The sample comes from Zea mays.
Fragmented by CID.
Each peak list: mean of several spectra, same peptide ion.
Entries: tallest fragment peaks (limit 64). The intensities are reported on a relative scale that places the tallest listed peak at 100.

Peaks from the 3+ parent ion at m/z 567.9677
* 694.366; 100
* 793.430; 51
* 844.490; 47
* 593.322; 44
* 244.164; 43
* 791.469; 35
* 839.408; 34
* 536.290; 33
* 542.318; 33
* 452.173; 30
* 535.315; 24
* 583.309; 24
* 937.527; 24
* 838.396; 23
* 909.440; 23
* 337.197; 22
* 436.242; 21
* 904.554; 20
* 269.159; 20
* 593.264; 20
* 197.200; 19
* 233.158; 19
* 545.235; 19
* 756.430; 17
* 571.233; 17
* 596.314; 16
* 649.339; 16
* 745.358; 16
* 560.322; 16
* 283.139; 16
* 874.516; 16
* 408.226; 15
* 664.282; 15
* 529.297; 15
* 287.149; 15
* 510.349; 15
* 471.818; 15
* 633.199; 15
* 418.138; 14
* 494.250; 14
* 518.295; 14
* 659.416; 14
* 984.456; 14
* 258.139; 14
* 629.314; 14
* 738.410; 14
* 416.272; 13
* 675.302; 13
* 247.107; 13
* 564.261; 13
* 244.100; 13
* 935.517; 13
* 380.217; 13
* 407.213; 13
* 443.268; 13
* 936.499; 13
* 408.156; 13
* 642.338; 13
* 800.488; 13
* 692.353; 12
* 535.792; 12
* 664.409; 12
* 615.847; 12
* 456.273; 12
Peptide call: FYYPPVAAVTVSYPK (prob. 0.99)
Formula: C85H120N16O21 | Calculated monoisotopic mass: 1700.8814 Da
Identified fragments: 244.164 [y2], 283.139 [a2], 407.213 [y3], 436.242 [int PPVAA], 494.250 [y4], 535.315 [int PPVAAV], 571.233 [b4], 593.322 [y5], 694.366 [y6], 793.430 [y7], 838.396 [b7], 909.440 [b8], 935.517 [y9]